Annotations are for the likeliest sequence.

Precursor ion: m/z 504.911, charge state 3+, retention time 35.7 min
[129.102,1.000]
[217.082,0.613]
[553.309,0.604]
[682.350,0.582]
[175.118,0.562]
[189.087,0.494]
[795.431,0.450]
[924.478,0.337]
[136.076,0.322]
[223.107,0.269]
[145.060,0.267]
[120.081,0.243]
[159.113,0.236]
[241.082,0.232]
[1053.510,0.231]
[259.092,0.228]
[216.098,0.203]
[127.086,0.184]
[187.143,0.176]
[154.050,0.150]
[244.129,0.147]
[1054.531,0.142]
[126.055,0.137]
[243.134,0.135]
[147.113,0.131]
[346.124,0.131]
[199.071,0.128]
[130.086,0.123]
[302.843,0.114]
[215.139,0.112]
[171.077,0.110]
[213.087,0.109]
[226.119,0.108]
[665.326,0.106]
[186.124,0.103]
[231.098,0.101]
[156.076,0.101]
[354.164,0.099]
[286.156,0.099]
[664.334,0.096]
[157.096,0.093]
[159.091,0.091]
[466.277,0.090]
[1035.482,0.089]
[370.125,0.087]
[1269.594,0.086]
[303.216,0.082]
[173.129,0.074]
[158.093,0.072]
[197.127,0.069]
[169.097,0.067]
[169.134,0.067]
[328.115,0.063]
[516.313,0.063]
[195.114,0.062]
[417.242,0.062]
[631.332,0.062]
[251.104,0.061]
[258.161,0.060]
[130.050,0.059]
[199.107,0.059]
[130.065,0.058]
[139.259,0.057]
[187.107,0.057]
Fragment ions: 175.118 [y1 +R]; 303.216 [y2 +K]; 466.277 [y3 +Y]; 553.309 [y4 +S]; 682.350 [y5 +E]; 795.431 [y6 +L]; 924.478 [y7 +E]; 1053.510 [y8 +E]; 1269.594 [y10 +SE]; 145.060 [b2 +SG]; 244.129 [b3 +V]; 158.093 [y1-NH3]; 664.334 [y5-H2O]; 665.326 [y5-NH3]; 226.119 [b3-H2O]; 328.115 [internal SEE-H2O]; 346.124 [internal SEE]; 136.076 [imm(Y)]
Ranked matches:
#1 SGVSEEELESYKR: 99%
Molecular formula: C63H101N17O26
Bonds covered: 10 of 12
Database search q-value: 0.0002
Order not shown by the fragments: S1-G2, S4-E5

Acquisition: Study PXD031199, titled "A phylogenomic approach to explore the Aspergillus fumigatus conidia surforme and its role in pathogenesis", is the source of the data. Conditions of this sample: material: conidial surface peptides (trypsin shaving); medium: potato dextrose agar. Enzyme: trypsin. Acquired on Q Exactive HF.